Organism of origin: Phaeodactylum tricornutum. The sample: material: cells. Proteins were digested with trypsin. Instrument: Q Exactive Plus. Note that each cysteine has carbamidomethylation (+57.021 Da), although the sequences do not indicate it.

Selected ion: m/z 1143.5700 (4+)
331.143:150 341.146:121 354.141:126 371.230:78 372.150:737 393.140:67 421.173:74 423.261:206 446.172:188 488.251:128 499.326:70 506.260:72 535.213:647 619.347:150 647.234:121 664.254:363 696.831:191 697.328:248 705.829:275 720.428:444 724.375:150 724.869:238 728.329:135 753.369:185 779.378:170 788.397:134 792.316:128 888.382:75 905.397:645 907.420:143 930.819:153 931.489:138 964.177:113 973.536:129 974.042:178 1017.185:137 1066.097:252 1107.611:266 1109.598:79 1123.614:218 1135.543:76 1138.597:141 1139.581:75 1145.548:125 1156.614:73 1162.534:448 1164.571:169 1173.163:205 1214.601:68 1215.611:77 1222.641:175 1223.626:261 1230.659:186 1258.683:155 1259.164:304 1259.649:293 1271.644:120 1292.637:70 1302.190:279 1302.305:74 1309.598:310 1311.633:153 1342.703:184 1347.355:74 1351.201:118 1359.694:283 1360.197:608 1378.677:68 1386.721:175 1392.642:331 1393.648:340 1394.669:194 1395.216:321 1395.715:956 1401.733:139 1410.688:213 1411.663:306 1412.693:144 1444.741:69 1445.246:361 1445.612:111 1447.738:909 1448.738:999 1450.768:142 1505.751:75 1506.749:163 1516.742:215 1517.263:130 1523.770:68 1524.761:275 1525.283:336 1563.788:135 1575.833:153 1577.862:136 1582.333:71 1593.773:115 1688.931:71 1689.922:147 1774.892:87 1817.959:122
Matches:
* (+42.01)-SNQYEQLKEFTICVADSGDVDAIKELKPQDATTNPSLIYK, 0.99
Mods: acetylation on the N-terminus
Chemical formula: C200H316N50O70S
Calculated monoisotopic mass: 4570.2425 Da
Error: +1.8 ppm
Share of listed intensity explained: 59%
Protein match: Transaldolase (PTTT1_LOCUS7229, A0A8J9TEZ1)
Protein's organism: Phaeodactylum tricornutum
Annotation:
1448.738	y13 M+1
1395.715	y26++ M+1
1447.738	y13
372.150	b3
535.213	b4
905.397	b7
1360.197	y25++ M+1
1162.534	b9
720.428	y6
664.254	b5
1393.648	b11-H2O M+1
1392.642	b11-H2O
1395.216	y26++
1309.598	b10
1359.694	y25++
1302.190	y24++
705.829	b11++
1524.761	y28++
1107.611	y10
697.328	b11-H2O++ M+1
423.261	y3
696.831	b11-H2O++
446.172	int CVAD
753.369	b12-H2O++
974.042	y17++ M+1
1222.641	y11
1575.833	y14
331.143	int CVA
724.375	y13++
973.536	y17++
792.316	b6
354.141	b3-H2O
1817.959	y16
647.234	b5-NH3
341.146	int PQD
371.230	int LKE
888.382	b7-NH3
421.173	int QYE
506.260	int KEFT
1688.931	y15
499.326	int KELK
1444.741	y27++